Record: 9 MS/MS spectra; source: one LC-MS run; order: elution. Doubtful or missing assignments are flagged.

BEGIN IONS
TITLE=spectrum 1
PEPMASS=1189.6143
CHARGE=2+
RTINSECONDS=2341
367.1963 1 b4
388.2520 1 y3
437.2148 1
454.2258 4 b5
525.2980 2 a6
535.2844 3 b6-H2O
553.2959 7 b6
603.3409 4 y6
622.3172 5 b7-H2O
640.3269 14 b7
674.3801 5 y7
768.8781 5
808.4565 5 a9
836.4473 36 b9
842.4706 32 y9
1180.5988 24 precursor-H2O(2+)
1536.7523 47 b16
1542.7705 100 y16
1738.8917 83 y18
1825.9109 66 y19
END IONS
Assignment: PPTASVSPVPTESTNAPAAGSAIQK (0.90)
PTMs: none
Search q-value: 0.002
Precursor neutral mass: 2377.214 Da

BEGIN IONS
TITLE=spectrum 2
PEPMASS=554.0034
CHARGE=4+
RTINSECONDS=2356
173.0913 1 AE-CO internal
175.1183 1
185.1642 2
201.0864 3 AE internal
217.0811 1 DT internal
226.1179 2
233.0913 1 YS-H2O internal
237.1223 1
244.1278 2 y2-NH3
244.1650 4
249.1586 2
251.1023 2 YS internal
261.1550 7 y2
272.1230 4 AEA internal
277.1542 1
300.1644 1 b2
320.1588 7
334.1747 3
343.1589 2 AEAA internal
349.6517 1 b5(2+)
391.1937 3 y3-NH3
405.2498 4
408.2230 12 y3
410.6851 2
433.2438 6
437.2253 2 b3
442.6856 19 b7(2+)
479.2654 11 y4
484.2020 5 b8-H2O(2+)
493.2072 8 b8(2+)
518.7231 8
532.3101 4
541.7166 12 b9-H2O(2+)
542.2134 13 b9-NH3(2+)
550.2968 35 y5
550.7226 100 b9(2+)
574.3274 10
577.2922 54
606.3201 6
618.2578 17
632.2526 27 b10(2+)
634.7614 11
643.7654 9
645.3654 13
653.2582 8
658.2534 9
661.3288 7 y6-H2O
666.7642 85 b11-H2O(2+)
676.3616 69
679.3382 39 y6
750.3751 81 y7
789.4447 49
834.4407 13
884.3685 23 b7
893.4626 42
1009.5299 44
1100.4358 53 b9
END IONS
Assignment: NK[+57.0215]HM[+15.9949]NADTDYSIAEAAFNK (0.35) or [+57.0215]-NKHM[+15.9949]NADTDYSIAEAAFNK (0.30) or NKH[+57.0215]M[+15.9949]NADTDYSIAEAAFNK (0.10)
These differ only in where the modification sits.
Precursor neutral mass: 2211.984 Da

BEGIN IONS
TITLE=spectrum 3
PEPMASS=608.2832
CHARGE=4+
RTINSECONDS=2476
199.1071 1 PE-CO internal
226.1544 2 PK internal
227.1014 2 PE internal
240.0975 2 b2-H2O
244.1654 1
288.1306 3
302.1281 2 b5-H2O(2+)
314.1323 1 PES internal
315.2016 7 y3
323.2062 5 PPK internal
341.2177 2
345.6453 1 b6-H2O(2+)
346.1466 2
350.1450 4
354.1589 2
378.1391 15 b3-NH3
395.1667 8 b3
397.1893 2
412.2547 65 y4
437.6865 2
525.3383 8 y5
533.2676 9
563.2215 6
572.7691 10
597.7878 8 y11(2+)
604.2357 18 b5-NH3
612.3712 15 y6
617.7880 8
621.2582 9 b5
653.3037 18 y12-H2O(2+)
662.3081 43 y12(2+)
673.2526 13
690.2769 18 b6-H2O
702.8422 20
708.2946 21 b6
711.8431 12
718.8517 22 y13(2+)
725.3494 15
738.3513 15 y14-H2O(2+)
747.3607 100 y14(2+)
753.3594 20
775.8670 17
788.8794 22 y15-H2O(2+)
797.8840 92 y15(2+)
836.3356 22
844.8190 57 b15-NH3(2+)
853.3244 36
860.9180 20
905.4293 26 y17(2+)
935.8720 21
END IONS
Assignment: QEHPESQTGIEESTNLSLPPKA plus a calcium ion in place of two protons (+37.947 Da), site not determined (0.90)
Precursor neutral mass: 2429.104 Da

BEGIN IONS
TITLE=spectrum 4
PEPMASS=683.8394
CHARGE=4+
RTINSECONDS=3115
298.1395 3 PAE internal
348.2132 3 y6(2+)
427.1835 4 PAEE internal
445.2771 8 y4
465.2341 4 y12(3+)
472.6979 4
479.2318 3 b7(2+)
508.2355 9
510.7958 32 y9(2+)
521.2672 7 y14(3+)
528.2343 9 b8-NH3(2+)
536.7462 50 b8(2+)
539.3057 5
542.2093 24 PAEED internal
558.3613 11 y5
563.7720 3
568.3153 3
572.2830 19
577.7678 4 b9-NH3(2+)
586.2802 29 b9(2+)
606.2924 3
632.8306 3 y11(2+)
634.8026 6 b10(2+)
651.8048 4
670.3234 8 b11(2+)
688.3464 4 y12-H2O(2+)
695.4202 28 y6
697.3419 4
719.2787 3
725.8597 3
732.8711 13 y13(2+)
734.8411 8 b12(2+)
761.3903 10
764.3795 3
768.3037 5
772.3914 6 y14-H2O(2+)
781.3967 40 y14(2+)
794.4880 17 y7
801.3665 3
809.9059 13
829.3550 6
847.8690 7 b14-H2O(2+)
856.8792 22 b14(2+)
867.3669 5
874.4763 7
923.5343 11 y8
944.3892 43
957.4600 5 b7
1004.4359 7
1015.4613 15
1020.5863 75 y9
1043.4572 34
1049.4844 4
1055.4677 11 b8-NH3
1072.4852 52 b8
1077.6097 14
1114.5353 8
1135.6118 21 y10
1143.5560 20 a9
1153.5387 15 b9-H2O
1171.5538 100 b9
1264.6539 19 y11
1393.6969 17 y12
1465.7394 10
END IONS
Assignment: K[+57.0215]PQDHFFDVPAEEDPEVHLGQLK (0.35) or KPQDH[+57.0215]FFDVPAEEDPEVHLGQLK (0.25) or KPQD[+57.0215]HFFDVPAEEDPEVHLGQLK (0.10) or [+57.0215]-KPQDHFFDVPAEEDPEVHLGQLK (0.05)
These differ only in where the modification sits.
Precursor neutral mass: 2731.328 Da

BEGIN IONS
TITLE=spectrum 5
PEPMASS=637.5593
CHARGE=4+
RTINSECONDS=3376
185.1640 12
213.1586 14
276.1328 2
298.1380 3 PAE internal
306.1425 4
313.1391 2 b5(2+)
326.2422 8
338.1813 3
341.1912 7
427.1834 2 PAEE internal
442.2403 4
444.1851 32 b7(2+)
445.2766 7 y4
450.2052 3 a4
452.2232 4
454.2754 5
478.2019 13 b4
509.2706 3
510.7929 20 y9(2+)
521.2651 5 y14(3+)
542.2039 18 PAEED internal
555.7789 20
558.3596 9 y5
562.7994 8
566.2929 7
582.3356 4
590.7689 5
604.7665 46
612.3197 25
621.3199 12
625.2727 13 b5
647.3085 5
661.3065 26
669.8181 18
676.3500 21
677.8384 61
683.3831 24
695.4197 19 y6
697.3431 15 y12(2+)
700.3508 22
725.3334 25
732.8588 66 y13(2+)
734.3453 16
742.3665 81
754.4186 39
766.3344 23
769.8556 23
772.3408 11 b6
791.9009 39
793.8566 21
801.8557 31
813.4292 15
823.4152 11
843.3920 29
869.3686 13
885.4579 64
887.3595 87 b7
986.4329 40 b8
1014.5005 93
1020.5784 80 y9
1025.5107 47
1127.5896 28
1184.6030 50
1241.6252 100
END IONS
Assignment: PQDHFFDVPAEEDPEVHLGQLK (0.99)
PTMs: none
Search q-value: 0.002
Precursor neutral mass: 2546.208 Da

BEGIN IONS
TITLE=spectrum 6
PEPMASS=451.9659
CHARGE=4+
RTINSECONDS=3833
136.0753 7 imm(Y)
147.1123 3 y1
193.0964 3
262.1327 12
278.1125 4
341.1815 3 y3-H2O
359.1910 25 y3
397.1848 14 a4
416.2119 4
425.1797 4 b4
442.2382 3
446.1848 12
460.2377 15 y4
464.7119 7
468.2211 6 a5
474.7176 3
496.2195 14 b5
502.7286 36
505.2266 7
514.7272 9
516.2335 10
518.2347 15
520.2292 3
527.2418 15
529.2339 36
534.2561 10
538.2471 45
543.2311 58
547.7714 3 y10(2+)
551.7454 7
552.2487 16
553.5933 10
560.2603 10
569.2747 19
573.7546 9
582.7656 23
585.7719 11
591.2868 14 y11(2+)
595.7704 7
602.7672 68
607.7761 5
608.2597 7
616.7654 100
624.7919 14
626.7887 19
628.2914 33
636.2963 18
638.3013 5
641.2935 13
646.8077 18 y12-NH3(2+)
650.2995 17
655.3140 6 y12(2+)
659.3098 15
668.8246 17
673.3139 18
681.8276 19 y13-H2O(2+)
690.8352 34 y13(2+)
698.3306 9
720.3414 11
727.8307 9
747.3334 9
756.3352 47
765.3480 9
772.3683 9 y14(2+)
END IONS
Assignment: FGGYAQSGLLAEITPDK and a calcium ion in place of two protons (+37.947 Da), position not fixed by the fragments (0.90)
Precursor neutral mass: 1803.834 Da

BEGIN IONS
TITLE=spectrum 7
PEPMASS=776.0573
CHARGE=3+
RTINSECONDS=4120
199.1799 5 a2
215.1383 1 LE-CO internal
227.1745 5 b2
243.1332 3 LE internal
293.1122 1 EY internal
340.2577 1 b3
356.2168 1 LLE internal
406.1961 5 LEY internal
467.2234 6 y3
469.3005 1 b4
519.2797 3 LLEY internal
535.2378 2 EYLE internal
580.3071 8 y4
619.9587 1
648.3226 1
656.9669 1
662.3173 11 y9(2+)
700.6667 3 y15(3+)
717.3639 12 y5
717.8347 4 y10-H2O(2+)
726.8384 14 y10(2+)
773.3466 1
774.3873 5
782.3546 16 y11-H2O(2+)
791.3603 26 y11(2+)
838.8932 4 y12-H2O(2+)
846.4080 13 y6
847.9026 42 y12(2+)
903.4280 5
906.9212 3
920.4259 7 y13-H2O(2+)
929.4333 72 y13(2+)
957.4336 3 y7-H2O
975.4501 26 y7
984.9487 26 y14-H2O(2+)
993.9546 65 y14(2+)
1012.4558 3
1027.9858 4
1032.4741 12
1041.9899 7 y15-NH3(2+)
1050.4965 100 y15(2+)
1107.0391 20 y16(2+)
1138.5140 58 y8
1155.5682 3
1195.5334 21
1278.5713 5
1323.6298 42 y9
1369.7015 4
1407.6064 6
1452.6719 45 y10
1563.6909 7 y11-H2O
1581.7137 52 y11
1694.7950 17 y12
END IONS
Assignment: LLLEYLEEK[+57.0215]YEEHLYER (0.70)
Precursor neutral mass: 2325.150 Da

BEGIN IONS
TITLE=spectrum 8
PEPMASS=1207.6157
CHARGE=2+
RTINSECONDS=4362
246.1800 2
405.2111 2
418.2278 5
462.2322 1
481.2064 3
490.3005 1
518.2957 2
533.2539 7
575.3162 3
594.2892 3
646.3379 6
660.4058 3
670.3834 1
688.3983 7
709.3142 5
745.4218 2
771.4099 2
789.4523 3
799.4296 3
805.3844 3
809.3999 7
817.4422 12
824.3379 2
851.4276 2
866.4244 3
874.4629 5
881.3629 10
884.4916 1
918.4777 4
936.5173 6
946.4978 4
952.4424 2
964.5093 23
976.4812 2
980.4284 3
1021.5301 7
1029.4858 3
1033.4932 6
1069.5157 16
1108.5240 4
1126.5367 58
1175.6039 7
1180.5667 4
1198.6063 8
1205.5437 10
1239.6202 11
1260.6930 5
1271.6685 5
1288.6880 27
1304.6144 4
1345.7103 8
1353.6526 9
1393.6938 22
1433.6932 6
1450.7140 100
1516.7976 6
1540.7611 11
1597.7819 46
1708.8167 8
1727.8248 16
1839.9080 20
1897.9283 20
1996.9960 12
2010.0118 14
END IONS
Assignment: no confident match
Precursor neutral mass: 2413.217 Da

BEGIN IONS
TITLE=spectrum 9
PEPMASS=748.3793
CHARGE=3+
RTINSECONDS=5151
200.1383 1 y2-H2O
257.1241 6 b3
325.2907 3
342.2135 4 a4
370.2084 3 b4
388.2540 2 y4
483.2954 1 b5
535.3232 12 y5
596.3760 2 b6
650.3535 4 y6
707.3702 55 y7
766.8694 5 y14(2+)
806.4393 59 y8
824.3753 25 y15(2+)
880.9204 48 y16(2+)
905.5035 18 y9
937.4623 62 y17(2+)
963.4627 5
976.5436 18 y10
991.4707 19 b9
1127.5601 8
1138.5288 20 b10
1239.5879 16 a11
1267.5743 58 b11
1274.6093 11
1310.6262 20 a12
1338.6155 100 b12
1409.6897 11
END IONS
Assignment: AANILLDEEFEAVVGDFGLAK, carrying a sodium ion in place of a proton (+21.982 Da) at an undetermined site (0.90)
Precursor neutral mass: 2242.116 Da

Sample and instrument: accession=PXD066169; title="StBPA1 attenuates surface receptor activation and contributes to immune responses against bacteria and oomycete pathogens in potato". Sample from Solanum tuberosum. Experimental condition: material: recombinant protein (GST-StBPA) in vitro kinase reaction; treatment: MBP-StBAK1 kinase domain. Cleavage enzyme: trypsin. Instrument | Q Exactive.